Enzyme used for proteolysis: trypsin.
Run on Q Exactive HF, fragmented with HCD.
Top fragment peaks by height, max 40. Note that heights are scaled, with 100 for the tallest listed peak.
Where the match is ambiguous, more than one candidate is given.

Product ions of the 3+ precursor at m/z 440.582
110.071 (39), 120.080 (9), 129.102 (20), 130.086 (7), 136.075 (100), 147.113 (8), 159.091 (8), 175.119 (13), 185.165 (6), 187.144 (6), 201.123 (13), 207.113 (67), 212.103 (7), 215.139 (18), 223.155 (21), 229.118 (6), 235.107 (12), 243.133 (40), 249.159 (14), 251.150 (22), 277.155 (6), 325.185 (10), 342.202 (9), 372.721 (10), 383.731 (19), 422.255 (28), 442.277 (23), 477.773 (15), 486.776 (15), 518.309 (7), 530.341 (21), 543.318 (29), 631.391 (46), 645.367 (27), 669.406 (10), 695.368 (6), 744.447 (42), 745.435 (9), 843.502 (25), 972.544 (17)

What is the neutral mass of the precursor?
1318.724 Da [(m/z − 1.00728) × 3].

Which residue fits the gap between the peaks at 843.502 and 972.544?
The gap equals 129.042 and corresponds to glutamate (E), which has a residue mass of 129.043.

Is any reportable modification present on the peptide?
No, nothing to report.

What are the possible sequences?
AYIEVVDKNLR (prob. 99%)

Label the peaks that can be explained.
[(136.075, "imm Y"), (175.119, "y(1)"), (201.123, "int(EV-CO)"), (207.113, "a(2)"), (215.139, "int(IE-CO)"), (229.118, "int(EV)"), (235.107, "b(2)"), (243.133, "int(IE)"), (249.159, "int(YI-CO)"), (277.155, "int(YI)"), (342.202, "int(IEV)"), (372.721, "y(6)^2+"), (422.255, "y(7)^2+"), (477.773, "y(8)-H2O^2+"), (486.776, "y(8)^2+"), (530.341, "y(4)"), (543.318, "y(9)^2+"), (645.367, "y(5)"), (843.502, "y(7)"), (972.544, "y(8)")]

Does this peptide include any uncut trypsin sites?
Count: 1. Location: after K8.